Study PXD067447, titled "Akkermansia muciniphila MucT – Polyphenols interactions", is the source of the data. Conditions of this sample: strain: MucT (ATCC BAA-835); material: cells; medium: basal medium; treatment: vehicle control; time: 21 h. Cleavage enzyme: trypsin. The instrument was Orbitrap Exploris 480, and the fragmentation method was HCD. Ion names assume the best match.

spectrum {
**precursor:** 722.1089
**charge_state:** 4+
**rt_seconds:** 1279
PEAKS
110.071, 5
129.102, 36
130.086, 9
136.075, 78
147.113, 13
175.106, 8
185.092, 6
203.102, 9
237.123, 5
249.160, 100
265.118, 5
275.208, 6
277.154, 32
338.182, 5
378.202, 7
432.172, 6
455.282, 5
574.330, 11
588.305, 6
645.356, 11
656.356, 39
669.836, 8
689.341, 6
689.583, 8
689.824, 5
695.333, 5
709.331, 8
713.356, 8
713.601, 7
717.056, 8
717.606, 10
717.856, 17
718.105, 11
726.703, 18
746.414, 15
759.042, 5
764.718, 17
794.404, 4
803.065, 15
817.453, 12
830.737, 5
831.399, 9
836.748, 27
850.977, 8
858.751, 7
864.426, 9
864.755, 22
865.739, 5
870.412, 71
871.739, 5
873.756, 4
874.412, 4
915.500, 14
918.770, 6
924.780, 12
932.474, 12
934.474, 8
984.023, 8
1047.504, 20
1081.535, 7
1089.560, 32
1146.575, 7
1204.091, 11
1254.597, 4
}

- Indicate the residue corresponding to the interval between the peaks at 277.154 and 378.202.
  The distance between the peaks is 101.048, which fits the residue mass of threonine (T), 101.048.

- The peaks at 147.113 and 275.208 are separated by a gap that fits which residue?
  It works out to 128.095, which fits lysine (K) (residue mass 128.095).

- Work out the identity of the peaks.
  y1+ (147.113) | y2+ (275.208) | y6+ (574.330) | y8+ (746.414) | y9+ (817.453) | y10+ (932.474) | y11+ (1047.504) | y12++ (588.305) | y13++ (669.836) | y17++ (934.474) | y20++ (1089.560) | y20+++ (726.703) | y21++ (1146.575) | y21+++ (764.718) | y22++ (1204.091) | y22+++ (803.065) | y23++ (1254.597) | y23+++ (836.748) | y25+++ (924.780) | b2+ (277.154) | b3+ (378.202) | y1-H2O+ (129.102) | y1-NH3+ (130.086) | a2+ (249.160) | p-H2O++++ (717.606) | p-NH3++++ (717.856) | internal-TT-CO (175.106) | internal-TT-H2O (185.092) | internal-TT (203.102) | internal-YT-CO (237.123) | internal-YT (265.118) | internal-TTDN (432.172) | imm(Y) (136.075) | p-NH3++++ isotope (718.105)

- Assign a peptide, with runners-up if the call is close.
  LYTTDNPNVLRMEYKDDATAGNGAKK
P(correct): 0.99
Other candidates: none

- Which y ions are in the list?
  y1, y2, y6, y8, y9, y10, y11, y12, y13, y17, y20, y21, y22, y23 and y25.

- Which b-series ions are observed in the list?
  b2 and b3.